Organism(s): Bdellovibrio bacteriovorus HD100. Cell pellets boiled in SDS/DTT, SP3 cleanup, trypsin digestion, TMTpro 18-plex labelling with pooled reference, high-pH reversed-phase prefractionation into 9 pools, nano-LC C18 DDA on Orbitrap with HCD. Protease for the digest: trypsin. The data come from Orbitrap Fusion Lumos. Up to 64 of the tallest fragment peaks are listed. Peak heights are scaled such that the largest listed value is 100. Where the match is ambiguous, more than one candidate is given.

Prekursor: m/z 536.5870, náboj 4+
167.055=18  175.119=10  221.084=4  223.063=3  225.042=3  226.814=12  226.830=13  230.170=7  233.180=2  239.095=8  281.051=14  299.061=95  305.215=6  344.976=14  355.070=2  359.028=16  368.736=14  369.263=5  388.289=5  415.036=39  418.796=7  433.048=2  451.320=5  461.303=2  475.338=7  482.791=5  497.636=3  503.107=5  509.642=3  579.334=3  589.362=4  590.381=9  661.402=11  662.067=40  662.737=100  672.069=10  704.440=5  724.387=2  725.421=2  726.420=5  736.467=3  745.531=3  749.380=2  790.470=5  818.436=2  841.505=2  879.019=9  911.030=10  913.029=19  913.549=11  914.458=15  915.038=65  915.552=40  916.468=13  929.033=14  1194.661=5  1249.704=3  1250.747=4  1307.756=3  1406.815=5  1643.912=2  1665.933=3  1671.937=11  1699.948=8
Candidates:
* (tmtpro)-K(tmtpro)VITELDK(tmtpro)ER | 90%
Mods: a TMTpro tag on the N-terminus, a TMTpro tag on K1 and a TMTpro tag on K8
Calculated mass: 2142.3194 Da
Share of listed intensity explained: 11%
Bond coverage: 6 of 9
From protein: Chromosome partition protein Smc (smc, Q6MNS9)
Protein's organism: Bdellovibrio bacteriovorus
Assignments: 368.736 -> y3++ | 175.119 -> y1 | 590.381 -> b5++ | 475.338 -> b3++ | 418.796 -> b2++ | 305.215 -> tag ion | 369.263 -> b1++ | 704.440 -> b7++ | 482.791 -> y5++ | 1406.815 -> y9 | 1194.661 -> y7 | 1307.756 -> y8 | 736.467 -> y3